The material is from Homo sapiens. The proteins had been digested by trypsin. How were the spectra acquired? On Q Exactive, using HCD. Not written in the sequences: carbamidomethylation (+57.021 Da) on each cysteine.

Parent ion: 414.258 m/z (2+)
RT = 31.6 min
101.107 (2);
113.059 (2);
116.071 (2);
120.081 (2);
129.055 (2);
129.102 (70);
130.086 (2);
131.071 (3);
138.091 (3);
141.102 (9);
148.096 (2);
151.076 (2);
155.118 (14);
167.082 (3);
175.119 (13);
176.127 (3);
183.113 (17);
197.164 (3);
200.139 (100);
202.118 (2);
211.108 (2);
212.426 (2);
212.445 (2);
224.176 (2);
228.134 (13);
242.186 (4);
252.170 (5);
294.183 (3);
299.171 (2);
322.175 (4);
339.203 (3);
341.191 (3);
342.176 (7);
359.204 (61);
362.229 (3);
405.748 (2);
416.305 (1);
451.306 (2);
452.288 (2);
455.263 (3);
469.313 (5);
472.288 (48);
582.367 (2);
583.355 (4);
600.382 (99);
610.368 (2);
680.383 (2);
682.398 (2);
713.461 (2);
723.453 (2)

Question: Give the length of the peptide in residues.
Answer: A total of 7 residues.

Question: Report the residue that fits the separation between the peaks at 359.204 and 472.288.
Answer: The interval measures 113.084 and matches leucine or isoleucine (L/I), residue mass 113.084.

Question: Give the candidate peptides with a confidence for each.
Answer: NIKIPSR - almost certain, 99%

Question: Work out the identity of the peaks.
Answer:
101.107 → imm. K
175.119 → y1
200.139 → a2
211.108 → b2-NH3
228.134 → b2
242.186 → int(IK)
339.203 → b3-NH3
341.191 → y3-H2O
342.176 → y3-NH3
359.204 → y3
405.748 → parent-NH3 2+
451.306 → b4-H2O
452.288 → b4-NH3
455.263 → y4-NH3
469.313 → b4
472.288 → y4
582.367 → y5-H2O
583.355 → y5-NH3
600.382 → y5
713.461 → y6

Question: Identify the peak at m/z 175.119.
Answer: For m/z 175.119, the assignment is y1: the last residue (R), charge 1+.

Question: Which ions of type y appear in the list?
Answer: y1, y3, y4, y5 and y6.

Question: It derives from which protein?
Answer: Apolipoprotein B-100 (APOB, P04114), residues 2638 to 2644.

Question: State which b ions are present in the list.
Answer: b2 and b4.